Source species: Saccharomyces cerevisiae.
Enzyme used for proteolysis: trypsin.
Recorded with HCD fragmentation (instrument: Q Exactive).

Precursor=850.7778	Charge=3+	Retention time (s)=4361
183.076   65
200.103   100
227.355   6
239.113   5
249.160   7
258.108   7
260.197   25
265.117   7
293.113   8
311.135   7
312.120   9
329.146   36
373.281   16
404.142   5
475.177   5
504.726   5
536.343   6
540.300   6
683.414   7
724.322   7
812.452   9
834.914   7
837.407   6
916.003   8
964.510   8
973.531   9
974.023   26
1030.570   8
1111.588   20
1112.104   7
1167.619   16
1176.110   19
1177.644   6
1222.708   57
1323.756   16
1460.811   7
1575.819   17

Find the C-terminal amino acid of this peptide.
K (lysine).

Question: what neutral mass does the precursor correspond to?
The expression (m/z − 1.00728) × 3 evaluates to 2549.312 Da.

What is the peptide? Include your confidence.
#1 AQEYIDAALDHTPTLVEFYILK - 99%

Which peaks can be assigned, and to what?
b(2)+ (200.103); b(2)-NH3+ (183.076); y(10)+ (1222.708); b(3)+ (329.146); y(2)+ (260.197); y(19)++ (1111.588); y(20)++ (1176.110); y(11)+ (1323.756); y(3)+ (373.281); y(6)+ (812.452); b(3)-NH3+ (312.120); y(16)++ (916.003); y(17)-H2O++ (964.510); internal-EY (293.113); internal-EY-CO (265.117); y(12)+ (1460.811); b(3)-H2O+ (311.135); y(5)+ (683.414); internal-QE (258.108); internal-PTLVE (540.300); y(4)+ (536.343); internal-HT (239.113); b(4)-NH3+ (475.177)

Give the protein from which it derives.
N-terminal acetyltransferase A complex subunit NAT1 (NAT1, P12945), residues 403 to 424.

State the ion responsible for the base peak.
Identity of m/z 200.103: b(2)+ - the first 2 residues (AQ), charge 1+.